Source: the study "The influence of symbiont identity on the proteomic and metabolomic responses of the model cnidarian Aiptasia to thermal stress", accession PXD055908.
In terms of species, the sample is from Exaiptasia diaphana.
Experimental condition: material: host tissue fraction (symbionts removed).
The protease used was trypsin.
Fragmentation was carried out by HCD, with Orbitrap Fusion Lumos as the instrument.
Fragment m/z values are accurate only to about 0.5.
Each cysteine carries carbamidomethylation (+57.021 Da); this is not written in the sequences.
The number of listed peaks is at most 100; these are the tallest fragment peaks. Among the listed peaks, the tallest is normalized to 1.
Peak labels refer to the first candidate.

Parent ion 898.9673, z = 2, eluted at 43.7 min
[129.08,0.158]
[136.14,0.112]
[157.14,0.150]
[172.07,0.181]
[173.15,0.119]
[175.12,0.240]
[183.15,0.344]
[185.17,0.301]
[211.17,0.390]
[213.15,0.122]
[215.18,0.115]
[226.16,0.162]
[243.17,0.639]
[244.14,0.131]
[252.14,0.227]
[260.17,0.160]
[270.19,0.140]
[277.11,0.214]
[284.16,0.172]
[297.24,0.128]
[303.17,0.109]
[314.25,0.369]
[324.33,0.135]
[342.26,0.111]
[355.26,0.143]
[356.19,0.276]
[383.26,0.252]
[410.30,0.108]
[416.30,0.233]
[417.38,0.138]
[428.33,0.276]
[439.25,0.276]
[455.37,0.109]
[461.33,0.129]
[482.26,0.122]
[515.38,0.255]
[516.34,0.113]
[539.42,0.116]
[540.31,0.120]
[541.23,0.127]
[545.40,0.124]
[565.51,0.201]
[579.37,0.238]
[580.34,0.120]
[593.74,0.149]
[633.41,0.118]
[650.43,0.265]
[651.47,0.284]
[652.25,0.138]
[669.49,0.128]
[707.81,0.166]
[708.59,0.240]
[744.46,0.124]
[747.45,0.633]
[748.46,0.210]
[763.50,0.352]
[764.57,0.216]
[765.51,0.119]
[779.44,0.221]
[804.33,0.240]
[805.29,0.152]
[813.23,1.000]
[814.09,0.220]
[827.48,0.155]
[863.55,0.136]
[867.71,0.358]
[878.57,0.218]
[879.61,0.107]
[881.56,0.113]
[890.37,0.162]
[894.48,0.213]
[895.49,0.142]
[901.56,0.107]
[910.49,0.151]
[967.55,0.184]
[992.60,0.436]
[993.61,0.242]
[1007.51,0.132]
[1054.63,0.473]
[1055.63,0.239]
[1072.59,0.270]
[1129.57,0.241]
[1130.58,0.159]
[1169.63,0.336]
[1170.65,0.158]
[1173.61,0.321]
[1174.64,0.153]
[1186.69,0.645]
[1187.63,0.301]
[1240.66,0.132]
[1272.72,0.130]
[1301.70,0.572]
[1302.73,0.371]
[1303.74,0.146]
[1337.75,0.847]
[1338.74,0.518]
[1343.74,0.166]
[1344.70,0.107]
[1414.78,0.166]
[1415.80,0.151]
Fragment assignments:
y1 +R	175.12
y3 +QI	416.30
y4 +Y	579.37
y6 +IA	763.50
y7 +D	878.57
y8 +N	992.60
y10 +GH	1186.69
y11 +D	1301.70
y12 +I	1414.78
y14^2+ +PL	813.23
y15^2+ +T	863.55
b2 +AT	173.15
b3 +P	270.19
b4 +L	383.26
y1-18	157.14
y5-17	633.41
y10-17	1169.63
b3-18	252.14
b9-18	901.56
a4	355.26
y9^2+ or b11-18^2+	565.51
y5 or b7-18	650.43
y9 or b11-18	1129.57
imm Y	136.14
y4 13C	580.34
y7 13C	879.61
y8 13C	993.61
y10-17 13C	1170.65
y10 13C	1187.63
y11 13C	1302.73
y12 13C	1415.80
Best match: ATPLIDGHNDIAYQIR
Match confidence: confident
Formula: C79H125N23O25
Calculated monoisotopic mass: 1795.9217 Da
Error: -0.9 ppm
Share of listed intensity explained: 35%
Bond coverage: 12 of 15
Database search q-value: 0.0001
Neutral mass: 1795.920 Da
Residues the ladder does not order: G7-H8, I11-A12, Q14-I15